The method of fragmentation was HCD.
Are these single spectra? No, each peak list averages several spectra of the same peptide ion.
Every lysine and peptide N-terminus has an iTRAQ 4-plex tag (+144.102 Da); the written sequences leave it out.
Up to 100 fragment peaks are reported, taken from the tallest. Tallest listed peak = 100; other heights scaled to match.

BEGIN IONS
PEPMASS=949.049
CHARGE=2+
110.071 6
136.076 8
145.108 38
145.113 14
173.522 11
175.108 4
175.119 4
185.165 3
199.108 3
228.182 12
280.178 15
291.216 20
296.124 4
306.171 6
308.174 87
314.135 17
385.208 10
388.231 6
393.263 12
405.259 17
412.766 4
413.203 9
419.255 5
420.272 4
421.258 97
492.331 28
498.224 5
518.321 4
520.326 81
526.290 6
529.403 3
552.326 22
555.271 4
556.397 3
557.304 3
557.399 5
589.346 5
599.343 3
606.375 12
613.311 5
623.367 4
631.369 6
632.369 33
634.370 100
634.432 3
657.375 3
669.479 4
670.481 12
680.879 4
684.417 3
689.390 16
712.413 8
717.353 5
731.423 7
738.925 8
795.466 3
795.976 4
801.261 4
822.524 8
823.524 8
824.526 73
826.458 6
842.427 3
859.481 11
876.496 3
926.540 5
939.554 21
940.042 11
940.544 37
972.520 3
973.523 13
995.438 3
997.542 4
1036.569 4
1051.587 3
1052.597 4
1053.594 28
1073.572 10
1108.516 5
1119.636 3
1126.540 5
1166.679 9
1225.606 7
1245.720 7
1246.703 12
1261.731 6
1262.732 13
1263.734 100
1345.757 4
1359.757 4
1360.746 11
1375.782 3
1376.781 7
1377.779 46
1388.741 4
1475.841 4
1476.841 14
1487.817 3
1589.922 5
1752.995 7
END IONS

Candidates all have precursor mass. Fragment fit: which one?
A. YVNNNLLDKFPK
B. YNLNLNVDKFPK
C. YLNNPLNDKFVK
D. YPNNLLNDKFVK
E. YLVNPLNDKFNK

Which one? E, YLVNPLNDKFNK.

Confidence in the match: 0.99
Fragment assignments:
Imm-Y 136.08
intact tag 145.11
a1 280.18
y1 291.22
b1 308.17
y2-NH3 388.23
a2 393.26
y2 405.26
internal KF 420.27
b2 421.26
a3 492.33
b3 520.33
y3 552.33
a4 606.38
y8-H2O++ 623.37
y8++ 632.37
b4 634.37
y9-NH3++ 680.88
y9++ 689.39
internal PLNDK 712.41
b5 731.42
y10++ 738.93
y11++ 795.47
y11++ isotope 795.98
y4 824.53
internal PLNDKF 859.48
y5 939.55
precursor-H2O++ 940.04
precursor-NH3++ 940.54
y6-NH3 1036.57
y6 1053.59
b8 1073.57
y7 1166.68
y8-H2O 1245.72
y8-NH3 1246.70
y8 1263.73
y9-H2O 1359.76
y9-NH3 1360.75
y9 1377.78
y10 1476.84
y11 1589.92